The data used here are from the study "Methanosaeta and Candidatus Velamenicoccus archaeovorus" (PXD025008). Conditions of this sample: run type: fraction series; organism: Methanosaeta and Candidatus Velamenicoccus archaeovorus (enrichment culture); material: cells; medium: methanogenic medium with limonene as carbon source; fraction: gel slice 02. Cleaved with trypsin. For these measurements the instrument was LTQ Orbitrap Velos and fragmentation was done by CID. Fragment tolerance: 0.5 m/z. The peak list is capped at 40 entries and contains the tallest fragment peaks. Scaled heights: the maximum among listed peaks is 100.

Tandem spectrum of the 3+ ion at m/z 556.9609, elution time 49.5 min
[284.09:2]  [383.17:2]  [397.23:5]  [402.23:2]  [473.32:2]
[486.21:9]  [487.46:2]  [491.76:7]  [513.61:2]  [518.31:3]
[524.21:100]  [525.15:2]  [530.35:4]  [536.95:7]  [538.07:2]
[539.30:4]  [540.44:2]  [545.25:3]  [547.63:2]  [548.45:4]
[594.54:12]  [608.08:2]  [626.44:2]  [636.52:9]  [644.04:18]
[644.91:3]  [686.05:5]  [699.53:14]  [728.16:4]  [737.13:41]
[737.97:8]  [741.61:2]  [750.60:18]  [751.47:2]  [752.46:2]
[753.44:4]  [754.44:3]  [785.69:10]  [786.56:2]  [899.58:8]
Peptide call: VPWVDDKGEIQINR
Probability correct: 0.99
Could also be: none
Mods: none | Bonds covered: 7 of 13 | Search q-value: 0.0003 | Observed mass: 1667.861 Da | Order not fixed by the main ion series: D6-I10, I12-R14
Labelled peaks: b3 at 383.17, y3 at 402.23, y13(3+) at 524.21, y4 at 530.35, y9(2+) at 536.95, y10(2+) at 594.54, y11(2+) at 644.04, y12(2+) at 737.13, y13(2+) at 785.69